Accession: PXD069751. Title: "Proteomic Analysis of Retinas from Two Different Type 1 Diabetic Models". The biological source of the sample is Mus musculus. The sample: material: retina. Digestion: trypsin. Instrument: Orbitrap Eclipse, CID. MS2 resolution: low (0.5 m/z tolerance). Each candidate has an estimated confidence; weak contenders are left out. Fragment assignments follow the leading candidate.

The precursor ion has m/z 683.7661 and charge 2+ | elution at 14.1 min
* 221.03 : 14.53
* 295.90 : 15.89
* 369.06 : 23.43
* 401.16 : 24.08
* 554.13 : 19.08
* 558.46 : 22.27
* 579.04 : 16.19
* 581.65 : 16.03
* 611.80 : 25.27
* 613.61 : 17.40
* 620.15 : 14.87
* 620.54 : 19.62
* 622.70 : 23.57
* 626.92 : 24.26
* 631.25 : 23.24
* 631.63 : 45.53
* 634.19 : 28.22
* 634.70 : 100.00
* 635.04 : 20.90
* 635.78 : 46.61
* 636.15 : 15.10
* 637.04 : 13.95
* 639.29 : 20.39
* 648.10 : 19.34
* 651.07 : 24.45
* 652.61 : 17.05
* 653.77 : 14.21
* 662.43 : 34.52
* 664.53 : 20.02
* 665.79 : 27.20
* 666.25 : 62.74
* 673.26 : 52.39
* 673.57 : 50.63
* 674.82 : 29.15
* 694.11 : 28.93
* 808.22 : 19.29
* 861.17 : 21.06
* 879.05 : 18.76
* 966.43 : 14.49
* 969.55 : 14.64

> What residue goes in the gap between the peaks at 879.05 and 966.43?
Here the gap is 87.38, a match for serine (S) with its residue mass of 87.03.

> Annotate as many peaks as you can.
m/z 221.03: y2
m/z 579.04: y5
m/z 694.11: y6
m/z 808.22: y7
m/z 879.05: y8
m/z 966.43: y9
m/z 401.16: b4
m/z 673.26: b7
m/z 861.17: y8-H2O
m/z 674.82: prec-H2O^2

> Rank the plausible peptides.
1. LASESANDDNEDS [0.99]

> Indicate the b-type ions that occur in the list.
b4 and b7.

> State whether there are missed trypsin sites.
Missed sites: 0.